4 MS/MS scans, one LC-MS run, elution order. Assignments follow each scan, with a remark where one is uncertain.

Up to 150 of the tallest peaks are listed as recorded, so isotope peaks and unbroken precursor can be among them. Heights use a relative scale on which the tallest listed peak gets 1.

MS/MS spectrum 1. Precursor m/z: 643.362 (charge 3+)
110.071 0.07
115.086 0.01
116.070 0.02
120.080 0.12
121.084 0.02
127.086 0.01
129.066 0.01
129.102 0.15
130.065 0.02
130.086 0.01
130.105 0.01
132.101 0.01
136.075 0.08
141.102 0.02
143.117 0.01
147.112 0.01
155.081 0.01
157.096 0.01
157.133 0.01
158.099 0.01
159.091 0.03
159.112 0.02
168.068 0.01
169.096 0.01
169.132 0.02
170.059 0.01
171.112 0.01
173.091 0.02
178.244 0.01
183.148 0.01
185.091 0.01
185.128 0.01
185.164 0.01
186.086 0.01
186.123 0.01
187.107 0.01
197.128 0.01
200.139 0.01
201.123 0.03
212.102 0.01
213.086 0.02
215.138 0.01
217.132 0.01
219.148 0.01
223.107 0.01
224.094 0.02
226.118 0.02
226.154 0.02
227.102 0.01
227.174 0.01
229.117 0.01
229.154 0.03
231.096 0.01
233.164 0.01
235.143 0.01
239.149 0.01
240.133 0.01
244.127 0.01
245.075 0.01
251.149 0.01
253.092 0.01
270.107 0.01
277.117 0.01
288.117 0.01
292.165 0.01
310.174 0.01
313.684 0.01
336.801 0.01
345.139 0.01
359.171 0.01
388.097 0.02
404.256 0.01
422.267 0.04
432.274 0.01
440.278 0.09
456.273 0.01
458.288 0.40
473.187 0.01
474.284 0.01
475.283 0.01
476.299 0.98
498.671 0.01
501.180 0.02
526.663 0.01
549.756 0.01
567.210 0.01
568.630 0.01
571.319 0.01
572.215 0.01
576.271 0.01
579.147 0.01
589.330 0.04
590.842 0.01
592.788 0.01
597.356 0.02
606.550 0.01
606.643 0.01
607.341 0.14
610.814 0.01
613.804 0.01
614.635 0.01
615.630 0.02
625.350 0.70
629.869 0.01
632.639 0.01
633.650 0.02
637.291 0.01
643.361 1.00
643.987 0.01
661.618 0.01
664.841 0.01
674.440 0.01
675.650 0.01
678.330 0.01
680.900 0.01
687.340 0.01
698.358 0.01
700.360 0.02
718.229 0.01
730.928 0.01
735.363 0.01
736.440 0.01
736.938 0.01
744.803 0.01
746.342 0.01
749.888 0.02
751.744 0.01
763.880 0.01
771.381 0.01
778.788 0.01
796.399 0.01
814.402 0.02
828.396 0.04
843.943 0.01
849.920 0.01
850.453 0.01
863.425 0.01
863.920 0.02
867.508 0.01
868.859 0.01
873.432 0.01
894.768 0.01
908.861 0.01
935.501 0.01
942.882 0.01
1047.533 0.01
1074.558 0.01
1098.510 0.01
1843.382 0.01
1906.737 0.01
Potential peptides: none found

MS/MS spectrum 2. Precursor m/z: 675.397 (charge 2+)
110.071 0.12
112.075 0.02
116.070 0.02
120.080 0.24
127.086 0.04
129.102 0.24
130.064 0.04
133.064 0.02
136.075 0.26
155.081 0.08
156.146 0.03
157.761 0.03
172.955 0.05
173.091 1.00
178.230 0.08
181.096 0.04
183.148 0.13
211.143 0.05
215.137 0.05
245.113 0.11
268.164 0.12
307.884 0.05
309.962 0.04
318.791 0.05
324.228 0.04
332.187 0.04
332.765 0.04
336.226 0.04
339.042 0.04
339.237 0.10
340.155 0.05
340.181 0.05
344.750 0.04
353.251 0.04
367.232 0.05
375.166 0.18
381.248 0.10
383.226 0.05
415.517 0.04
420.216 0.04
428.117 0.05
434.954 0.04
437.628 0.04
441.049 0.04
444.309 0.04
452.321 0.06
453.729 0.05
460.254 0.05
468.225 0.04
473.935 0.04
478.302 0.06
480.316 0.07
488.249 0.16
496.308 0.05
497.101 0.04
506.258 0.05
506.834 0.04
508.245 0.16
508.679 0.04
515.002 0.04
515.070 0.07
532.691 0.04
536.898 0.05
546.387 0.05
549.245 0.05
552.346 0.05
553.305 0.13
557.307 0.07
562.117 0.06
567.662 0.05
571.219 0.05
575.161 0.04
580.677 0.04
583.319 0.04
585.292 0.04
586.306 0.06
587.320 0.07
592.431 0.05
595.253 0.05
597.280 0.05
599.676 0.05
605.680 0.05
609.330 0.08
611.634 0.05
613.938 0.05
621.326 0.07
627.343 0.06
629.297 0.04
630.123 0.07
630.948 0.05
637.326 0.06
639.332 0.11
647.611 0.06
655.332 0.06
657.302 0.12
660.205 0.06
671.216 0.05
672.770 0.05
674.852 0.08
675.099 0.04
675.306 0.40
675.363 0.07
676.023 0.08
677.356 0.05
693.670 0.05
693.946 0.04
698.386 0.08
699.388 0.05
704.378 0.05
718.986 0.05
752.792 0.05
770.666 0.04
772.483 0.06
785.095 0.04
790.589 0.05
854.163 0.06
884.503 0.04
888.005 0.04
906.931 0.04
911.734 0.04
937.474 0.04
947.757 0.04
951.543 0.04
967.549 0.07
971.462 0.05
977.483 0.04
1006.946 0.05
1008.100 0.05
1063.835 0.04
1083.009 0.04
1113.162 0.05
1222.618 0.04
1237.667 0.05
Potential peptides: {"GPLIVPYNLPLPG": 0.90}
PTMs: none
Marked peaks: 173.091: y2 | 383.226: y4 | 496.308: y5 | 155.081: b2 | 268.164: b3 | 381.248: b4 | 480.316: b5 | 967.549: b9 | 127.086: a2 | 353.251: a4 | 452.321: a5 | 324.228: int. PLI | 375.166: int. PYN | 488.249: int. PYNL | 698.386: int. PYNLPL | 136.075: imm. Y | 699.388: int. PYNLPL isotope

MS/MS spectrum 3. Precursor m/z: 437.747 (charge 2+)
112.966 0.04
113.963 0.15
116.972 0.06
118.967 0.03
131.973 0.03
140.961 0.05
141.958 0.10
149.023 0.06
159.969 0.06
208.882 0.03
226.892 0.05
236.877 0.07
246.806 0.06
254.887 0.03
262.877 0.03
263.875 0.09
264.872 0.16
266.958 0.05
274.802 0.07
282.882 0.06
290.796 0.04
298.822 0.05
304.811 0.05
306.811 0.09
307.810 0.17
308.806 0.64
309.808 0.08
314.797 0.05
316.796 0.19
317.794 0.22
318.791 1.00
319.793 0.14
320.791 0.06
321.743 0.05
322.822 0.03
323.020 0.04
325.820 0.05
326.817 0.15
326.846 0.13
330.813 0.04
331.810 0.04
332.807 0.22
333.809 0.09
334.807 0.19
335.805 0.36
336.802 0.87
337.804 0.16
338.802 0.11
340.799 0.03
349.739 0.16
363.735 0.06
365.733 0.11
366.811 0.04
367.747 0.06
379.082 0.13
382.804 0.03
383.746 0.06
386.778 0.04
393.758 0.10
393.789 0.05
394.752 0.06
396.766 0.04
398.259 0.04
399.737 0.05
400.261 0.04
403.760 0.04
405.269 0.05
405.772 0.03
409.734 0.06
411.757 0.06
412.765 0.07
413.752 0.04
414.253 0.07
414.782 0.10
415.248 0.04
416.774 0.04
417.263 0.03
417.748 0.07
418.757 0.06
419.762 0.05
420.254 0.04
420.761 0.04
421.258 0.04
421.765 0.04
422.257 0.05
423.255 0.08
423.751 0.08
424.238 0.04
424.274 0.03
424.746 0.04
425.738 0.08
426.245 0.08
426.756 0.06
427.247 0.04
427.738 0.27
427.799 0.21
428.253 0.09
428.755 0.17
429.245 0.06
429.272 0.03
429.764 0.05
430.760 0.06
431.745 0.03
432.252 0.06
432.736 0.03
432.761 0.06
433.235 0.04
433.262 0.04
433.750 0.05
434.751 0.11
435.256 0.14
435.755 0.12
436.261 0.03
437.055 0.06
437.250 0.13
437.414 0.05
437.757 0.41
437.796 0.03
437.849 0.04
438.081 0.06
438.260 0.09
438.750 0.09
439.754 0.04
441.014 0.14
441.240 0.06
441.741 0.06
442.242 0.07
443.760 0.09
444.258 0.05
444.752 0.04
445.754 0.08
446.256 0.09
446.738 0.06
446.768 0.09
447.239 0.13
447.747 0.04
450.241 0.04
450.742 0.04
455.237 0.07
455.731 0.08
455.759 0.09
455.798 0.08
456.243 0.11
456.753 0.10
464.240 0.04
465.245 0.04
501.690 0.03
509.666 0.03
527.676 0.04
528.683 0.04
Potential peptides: no peptide assigned

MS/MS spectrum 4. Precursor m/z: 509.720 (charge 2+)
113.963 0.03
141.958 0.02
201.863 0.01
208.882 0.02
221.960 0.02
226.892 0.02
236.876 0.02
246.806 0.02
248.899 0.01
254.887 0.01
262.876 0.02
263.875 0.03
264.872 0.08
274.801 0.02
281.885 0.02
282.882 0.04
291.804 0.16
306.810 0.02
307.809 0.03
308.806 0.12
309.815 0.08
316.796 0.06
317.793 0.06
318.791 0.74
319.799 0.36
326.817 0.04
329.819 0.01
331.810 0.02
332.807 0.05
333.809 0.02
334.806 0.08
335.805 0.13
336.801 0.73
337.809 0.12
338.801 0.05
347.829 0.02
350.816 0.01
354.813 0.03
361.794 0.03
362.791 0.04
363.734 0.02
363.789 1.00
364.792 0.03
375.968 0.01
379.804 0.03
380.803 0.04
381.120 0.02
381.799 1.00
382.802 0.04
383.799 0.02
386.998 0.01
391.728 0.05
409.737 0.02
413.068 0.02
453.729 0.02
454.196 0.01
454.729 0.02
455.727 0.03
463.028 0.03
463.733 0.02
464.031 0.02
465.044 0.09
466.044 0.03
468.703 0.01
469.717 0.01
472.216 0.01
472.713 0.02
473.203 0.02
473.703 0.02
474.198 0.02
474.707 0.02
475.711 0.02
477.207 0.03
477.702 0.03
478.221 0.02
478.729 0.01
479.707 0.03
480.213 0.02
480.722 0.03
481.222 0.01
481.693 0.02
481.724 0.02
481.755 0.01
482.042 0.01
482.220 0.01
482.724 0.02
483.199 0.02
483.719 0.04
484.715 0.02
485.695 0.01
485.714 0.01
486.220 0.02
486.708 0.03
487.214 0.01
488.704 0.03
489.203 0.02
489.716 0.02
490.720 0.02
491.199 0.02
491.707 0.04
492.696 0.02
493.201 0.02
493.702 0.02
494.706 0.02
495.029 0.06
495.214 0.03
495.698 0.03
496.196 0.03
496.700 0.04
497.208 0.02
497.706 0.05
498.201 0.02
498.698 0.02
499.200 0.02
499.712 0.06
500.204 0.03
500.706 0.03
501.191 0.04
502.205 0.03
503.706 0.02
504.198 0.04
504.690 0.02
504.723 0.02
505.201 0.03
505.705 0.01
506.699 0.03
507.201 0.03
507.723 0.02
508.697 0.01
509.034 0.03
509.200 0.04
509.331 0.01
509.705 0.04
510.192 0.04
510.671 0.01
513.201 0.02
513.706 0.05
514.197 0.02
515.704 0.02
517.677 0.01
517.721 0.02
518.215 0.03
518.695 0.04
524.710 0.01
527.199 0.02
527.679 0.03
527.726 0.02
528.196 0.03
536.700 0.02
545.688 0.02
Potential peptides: none found

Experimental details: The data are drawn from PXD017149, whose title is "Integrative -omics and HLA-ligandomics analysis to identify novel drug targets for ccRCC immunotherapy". Taxon: Homo sapiens. Experimental condition: material: tumor tissue; clinical group: clear cell renal cell carcinoma; extract: HLA class II peptides (Tü39 and L243 immunoprecipitation). Protease: none. The instrument was LTQ Orbitrap, and the fragmentation method was HCD.